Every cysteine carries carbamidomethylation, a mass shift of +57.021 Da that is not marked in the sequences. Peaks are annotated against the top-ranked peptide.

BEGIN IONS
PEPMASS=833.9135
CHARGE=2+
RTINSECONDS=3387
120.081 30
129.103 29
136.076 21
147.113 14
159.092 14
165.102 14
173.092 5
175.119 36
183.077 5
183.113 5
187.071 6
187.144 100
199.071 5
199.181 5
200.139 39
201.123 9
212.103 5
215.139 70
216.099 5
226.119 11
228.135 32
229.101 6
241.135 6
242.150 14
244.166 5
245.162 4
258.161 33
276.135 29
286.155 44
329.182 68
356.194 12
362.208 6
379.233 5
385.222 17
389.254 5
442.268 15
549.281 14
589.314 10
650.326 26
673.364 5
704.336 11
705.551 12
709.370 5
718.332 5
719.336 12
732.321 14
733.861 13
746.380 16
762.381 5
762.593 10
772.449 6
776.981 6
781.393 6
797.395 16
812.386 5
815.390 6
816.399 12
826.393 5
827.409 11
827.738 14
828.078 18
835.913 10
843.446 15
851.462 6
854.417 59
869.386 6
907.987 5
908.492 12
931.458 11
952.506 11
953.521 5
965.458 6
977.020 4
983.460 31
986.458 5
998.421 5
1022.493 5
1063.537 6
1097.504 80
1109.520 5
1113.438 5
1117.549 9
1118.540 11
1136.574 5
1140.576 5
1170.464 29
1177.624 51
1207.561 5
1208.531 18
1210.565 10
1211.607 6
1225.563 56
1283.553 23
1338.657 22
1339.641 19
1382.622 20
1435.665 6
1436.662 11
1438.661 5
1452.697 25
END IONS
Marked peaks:
| m/z | ion |
|---|---|
| 175.119 | y1 +R |
| 389.254 | y3 +TI |
| 549.281 | y4 +C |
| 650.326 | y5 +T |
| 797.395 | y6 +F |
| 854.417 | y7 +G |
| 983.460 | y8 +E |
| 1097.504 | y9 +N |
| 1225.563 | y10 +Q |
| 1338.657 | y11 +L |
| 1452.697 | y12 +N |
| 215.139 | b2 +TI |
| 329.182 | b3 +N |
| 442.268 | b4 +L |
| 1118.540 | b10 |
| 965.458 | y8-18 |
| 1207.561 | y10-18 |
| 1208.531 | y10-17 |
| 1435.665 | y12-17 |
| 718.332 | y12-17(2+) |
| 187.144 | a2 |
| 187.071 | int(EG) |
| 200.139 | int(IN-28) |
| 228.135 | int(IN) |
| 242.150 | int(LQ) |
| 356.194 | int(NLQ) |
| 120.081 | imm. F |
Shortlist:
1. TINLQNEGFTCTIR (confidence 99%)
Elemental formula: C70H115N21O24S | Residues the ladder does not order: T1-I2, T12-I13

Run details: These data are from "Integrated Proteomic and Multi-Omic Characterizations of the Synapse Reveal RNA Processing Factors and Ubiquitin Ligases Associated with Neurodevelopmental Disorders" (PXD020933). The study covers Homo sapiens and Mus musculus. Sample details: strain: hiPSC-derived induced neurons; material: induced neurons; time: 3 weeks; extract: postsynaptic density fraction. The sample was digested using trypsin. Setup: Q Exactive, HCD.